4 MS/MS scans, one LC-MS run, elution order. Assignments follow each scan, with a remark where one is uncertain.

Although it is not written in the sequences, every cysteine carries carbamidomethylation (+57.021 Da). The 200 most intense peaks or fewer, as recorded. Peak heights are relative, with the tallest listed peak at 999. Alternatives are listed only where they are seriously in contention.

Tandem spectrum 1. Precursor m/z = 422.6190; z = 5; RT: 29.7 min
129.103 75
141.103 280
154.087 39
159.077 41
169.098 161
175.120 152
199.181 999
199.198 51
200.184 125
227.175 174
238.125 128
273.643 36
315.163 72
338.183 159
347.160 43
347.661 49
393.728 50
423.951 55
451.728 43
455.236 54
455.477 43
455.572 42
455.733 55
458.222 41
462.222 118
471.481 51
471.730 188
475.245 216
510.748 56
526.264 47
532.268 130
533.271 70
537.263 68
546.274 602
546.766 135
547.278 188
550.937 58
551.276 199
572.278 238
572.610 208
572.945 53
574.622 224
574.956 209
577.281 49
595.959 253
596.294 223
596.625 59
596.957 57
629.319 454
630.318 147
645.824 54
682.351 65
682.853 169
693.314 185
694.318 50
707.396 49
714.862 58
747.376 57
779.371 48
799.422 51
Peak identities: y1 +R 175.120, y2 +Y 338.183, y3 +H 475.245, y3^2+ 238.125, y4 +A 546.274, y4^2+ 273.643, y5 +M[Oxidation] 693.314, y5^2+ 347.160, y11^2+ 645.824, y15^3+ 572.278, y16^3+ +A 595.959, b2 +LI 227.175, y3-17 458.222, y5-64 629.319, y5-64^2+ 315.163, y7-64 799.422, a2 199.181, internal PA-28 141.103, internal GT 159.077, internal PA 169.098, a2 iso1 200.184, y4 iso1 547.278, y15^3+ iso1 572.610, y15^3+ iso2 572.945, y16^3+ iso1 596.294, y16^3+ iso2 596.625, y16^3+ iso3 596.957, y5-64 iso1 630.318, y5 iso1 694.318
Candidate sequences:
#1 LIPAGTEHRPSSAVM[Oxidation]AHYR	99%
Formula: C91H145N29O27S

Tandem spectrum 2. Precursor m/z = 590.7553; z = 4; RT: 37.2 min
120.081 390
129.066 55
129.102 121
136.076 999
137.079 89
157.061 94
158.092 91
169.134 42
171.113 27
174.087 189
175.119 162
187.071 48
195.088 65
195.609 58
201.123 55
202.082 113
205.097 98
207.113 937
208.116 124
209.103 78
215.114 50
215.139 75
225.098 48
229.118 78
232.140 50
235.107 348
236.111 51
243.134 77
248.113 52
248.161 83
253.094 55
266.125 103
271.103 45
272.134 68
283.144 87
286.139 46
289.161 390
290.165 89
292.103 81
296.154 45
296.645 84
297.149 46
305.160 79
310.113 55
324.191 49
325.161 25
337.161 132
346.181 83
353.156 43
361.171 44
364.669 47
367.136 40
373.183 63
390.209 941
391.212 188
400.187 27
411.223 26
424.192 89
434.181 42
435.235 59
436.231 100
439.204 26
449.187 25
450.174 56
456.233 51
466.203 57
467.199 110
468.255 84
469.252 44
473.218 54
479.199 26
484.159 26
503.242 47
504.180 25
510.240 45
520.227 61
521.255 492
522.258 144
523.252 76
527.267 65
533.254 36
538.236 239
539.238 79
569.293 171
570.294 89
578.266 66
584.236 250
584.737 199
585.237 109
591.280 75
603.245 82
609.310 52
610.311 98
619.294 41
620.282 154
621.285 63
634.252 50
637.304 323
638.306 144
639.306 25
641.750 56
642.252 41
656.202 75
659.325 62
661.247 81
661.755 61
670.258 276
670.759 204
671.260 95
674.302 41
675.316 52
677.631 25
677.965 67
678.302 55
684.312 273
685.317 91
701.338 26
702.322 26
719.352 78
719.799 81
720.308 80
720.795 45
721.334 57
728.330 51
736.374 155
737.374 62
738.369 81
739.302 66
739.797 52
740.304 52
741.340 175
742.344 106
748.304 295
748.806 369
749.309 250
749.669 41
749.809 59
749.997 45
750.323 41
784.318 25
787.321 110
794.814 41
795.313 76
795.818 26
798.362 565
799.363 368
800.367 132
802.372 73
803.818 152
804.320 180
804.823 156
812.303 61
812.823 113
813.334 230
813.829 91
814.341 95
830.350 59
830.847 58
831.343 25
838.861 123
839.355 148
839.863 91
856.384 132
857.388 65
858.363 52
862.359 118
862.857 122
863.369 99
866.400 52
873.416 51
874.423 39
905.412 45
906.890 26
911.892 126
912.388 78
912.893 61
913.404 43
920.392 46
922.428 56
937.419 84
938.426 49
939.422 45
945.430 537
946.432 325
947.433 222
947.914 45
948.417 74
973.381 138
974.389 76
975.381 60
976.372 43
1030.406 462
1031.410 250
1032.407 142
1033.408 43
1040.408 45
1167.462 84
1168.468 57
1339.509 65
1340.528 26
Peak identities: y1 +R 175.119, y2 +G 232.140, y3 +G 289.161, y4 +T 390.209, y4^2+ 195.609, y5 +M 521.255, y6 +Y 684.312, y8 +CE 973.381, y9 +G 1030.406, y10 +H 1167.462, y10^2+ 584.236, y11^2+ +D 641.750, y12 +G 1339.509, y12^2+ 670.258, y13^2+ +V 719.799, y14^2+ +G 748.304, y15^2+ +E 812.823, y16^2+ +V 862.359, y17^2+ +V 911.892, y19^3+ +HA 677.631, b2 +NS 202.082, b5 +GAH 467.199, b6 +A 538.236, b7 +V 637.304, b8 +V 736.374, b10 +EG 922.428, b17^2+ 838.861, b18^2+ +Y 920.392, y1-17 158.092, y2-17 215.114, y3-17 272.134, y4-17 373.183, y5-18 503.242, y12-18^2+ 661.247, y14-18^2+ 739.302, y15-18^2+ 803.818, y15-17^2+ 804.320, b5-18 449.187, b5-17 450.174, b5-18^2+ 225.098, b6-18 520.227, b7-18 619.294, b7-17 620.282, b8-17 719.352, b10-17 905.412, b17-17^2+ 830.350, a2 174.087, a6 510.240, a7 609.310, internal GA 129.066, internal AV 171.113, internal EG 187.071, internal HG 195.088, internal VE-28 201.123, internal AH 209.103, internal VE 229.118, internal DH 253.094, internal GAH 266.125, internal VEG 286.139, internal GDH 310.113, internal GAHA 337.161, internal SGAH 353.156, internal GDHG 367.136, internal HGCE 484.159, imm. Y 136.076, imm. Y iso1 137.079, y3 iso1 290.165, y4 iso1 391.212, y5 iso1 522.258, y5 iso2 523.252, b6 iso1 539.238, y10^2+ iso1 584.737, y10^2+ iso2 585.237, b7-17 iso1 621.285, b7 iso1 638.306, b7 iso2 639.306, y11^2+ iso1 642.252, y12-18^2+ iso1 661.755, y12^2+ iso1 670.759, y12^2+ iso2 671.260, y6 iso1 685.317, y13^2+ iso1 720.308, b8 iso1 737.374, y14-18^2+ iso1 739.797, y14-18^2+ iso2 740.304, y14^2+ iso1 748.806, y14^2+ iso2 749.309, y14^2+ iso3 749.809, y15-17^2+ iso1 804.823, b17-17^2+ iso1 830.847, b17-17^2+ iso2 831.343, b17^2+ iso1 839.355, b17^2+ iso2 839.863, y16^2+ iso1 862.857, y16^2+ iso2 863.369, y17^2+ iso1 912.388, y17^2+ iso2 912.893, y17^2+ iso3 913.404, y8 iso1 974.389, y8 iso2 975.381, y8 iso3 976.372, y9 iso1 1031.410, y9 iso2 1032.407, y9 iso3 1033.408, y10 iso1 1168.468, y12 iso1 1340.528
Candidate sequences:
#1 NSGAHAVVEGVGDHGCEYMTGGR	90%
Formula: C95H146N32O35S2
Another precursor seems to contribute: AYFGGDTGYTK, charge 2, m/z 590.27; its peaks: b2 235.107, y2 248.161, y3 411.223, b4 439.204, y5 569.293, y7 741.340, y8 798.362, y9 945.430

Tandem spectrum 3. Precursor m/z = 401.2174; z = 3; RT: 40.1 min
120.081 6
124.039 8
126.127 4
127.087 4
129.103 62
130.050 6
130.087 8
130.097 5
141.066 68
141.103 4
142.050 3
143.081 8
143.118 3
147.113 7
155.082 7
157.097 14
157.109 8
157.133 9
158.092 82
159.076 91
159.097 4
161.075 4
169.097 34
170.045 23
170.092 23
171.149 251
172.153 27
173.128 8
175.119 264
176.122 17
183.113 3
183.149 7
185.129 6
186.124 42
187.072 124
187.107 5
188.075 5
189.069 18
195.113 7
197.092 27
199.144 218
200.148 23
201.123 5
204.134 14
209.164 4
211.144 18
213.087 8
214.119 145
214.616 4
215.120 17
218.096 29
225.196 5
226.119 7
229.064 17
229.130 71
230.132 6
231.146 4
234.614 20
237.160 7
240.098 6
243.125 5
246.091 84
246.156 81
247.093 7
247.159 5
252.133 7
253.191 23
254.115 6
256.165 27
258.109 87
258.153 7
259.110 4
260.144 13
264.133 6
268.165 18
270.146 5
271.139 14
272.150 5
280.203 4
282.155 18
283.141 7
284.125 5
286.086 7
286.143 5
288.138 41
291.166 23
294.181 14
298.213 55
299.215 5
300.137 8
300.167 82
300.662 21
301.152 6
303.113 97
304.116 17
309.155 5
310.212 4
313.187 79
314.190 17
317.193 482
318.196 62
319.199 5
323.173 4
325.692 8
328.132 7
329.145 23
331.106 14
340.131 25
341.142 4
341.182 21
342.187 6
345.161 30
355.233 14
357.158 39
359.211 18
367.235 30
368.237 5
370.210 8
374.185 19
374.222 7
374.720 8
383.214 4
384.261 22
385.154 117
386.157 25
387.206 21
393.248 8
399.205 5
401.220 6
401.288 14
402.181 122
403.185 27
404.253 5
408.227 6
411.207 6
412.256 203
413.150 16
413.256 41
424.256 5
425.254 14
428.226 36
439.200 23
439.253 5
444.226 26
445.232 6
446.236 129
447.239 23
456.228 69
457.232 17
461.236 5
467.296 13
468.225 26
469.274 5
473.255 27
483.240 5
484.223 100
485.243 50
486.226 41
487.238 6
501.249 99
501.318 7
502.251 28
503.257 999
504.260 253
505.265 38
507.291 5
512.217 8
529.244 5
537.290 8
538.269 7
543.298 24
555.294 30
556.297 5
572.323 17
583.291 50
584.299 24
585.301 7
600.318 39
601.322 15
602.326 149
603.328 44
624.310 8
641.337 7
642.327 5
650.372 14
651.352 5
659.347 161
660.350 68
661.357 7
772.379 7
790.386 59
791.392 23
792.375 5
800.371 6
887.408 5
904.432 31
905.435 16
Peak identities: y1 +R 175.119, y2 +A 246.156, y3 +A 317.193, y4 +E 446.236, y5 +G 503.257, y5^2+ 252.133, y6 +V 602.326, y7 +G 659.347, y8 +M 790.386, y9 +N 904.432, b2 +VV 199.144, b3 +V 298.213, b4 +N 412.256, b5 +M 543.298, b6 +G 600.318, y1-18 157.109, y1-17 158.092, y2-17 229.130, y3-17 300.167, y4-18 428.226, y4-18^2+ 214.616, y5-18 485.243, y5-17 486.226, y5-18^2+ 243.125, y7-18 641.337, y7-17 642.327, y8-18 772.379, y9-17 887.408, b3-18 280.203, b6-17 583.291, a2 171.149, a4 384.261, a6 572.323, parent^3+ 401.220, parent^2+ 601.322, internal GV-28 129.103, internal AA 143.081, internal GV 157.097, internal GE-28 159.076, internal MG-28 161.075, internal VN-28 186.124, internal GE 187.072, internal MG 189.069, internal VN 214.119, internal NM-28 218.096, internal GEA-18 240.098, internal NM 246.091, internal GEA 258.109, internal VGE 286.143, internal MGV 288.138, internal NMG 303.113, internal VVN 313.187, internal GEAA 329.145, internal VNM 345.161, internal VNMG 402.181, internal VVNM 444.226, y1-17 iso1 159.097, a2 iso1 172.153, y1 iso1 176.122, internal GE iso1 188.075, b2 iso1 200.148, internal VN iso1 215.120, y2-17 iso1 230.132, internal NM iso1 247.093, y2 iso1 247.159, internal GEA iso1 259.110, b3 iso1 299.215, internal NMG iso1 304.116, internal VVN iso1 314.190, y3 iso1 318.196, y3 iso2 319.199, internal VNMG iso1 403.185, b4 iso1 413.256, internal VVNM iso1 445.232, y4 iso1 447.239, y5-17 iso1 487.238, y5 iso1 504.260, y5 iso2 505.265, b6-17 iso1 584.299, b6-17 iso2 585.301, y6 iso1 603.328, y7 iso1 660.350, y7 iso2 661.357, y8 iso1 791.392, y9 iso1 905.435
Candidate sequences:
#1 VVVNMGVGEAAR	99%
Formula: C50H88N16O16S

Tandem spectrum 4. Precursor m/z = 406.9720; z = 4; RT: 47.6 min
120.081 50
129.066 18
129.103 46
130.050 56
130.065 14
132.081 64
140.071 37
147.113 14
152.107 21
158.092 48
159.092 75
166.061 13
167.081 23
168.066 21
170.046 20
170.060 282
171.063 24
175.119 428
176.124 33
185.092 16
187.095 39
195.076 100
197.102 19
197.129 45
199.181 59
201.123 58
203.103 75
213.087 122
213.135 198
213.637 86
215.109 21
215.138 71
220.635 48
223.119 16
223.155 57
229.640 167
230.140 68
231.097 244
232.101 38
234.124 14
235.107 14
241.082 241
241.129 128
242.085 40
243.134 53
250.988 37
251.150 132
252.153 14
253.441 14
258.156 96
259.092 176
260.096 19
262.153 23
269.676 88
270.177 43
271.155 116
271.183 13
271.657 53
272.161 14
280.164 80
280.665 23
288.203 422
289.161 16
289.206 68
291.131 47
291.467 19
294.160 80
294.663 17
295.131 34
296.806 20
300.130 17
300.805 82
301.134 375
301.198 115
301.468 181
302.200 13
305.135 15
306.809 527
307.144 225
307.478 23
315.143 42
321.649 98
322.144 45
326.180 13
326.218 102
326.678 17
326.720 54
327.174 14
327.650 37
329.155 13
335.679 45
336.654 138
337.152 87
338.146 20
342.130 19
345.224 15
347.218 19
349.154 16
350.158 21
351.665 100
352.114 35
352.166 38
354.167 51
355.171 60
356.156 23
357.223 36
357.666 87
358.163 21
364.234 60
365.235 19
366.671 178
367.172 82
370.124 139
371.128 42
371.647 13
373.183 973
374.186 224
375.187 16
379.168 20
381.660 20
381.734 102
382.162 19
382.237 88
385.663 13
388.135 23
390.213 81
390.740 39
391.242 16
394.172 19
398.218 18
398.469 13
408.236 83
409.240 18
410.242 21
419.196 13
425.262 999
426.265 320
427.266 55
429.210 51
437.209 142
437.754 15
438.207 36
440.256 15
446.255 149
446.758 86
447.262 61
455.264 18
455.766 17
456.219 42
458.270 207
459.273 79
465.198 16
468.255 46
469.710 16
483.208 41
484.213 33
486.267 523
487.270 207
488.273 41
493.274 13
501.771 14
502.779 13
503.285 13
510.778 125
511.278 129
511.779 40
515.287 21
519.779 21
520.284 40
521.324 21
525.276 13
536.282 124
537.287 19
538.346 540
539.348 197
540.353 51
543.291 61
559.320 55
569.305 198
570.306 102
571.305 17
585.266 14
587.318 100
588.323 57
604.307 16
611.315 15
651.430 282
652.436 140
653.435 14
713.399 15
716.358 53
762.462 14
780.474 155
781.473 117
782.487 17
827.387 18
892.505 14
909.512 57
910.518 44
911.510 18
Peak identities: y1 +R 175.119, y2 +L 288.203, y3 +H 425.262, y3^2+ 213.135, y4 +L 538.346, y4^2+ 269.676, y5 +L 651.430, y5^2+ 326.218, y1-17 158.092, y4-17 521.324, y8-17^2+ 468.255, internal LLH 364.234, y1 iso1 176.124, y3^2+ iso1 213.637, y4^2+ iso1 270.177, y2 iso1 289.206, y5^2+ iso1 326.720, internal LLH iso1 365.235, y3 iso1 426.265, y3 iso2 427.266, y4 iso1 539.348, y4 iso2 540.353, y5 iso1 652.436, y5 iso2 653.435
Candidate sequences:
#1 AMTQQLGM[Oxidation]PLLHLR	75%
#2 AM[Oxidation]TQQLGMPLLHLR	15%
Localization is not certain.

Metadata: Source organism: Mycobacterium tuberculosis TBR27. The sample: material: inner membrane domain fraction; medium: Middlebrook 7H9 with OADC. Peptides were generated by digestion with trypsin. Tandem mass spectra were obtained on Q Exactive.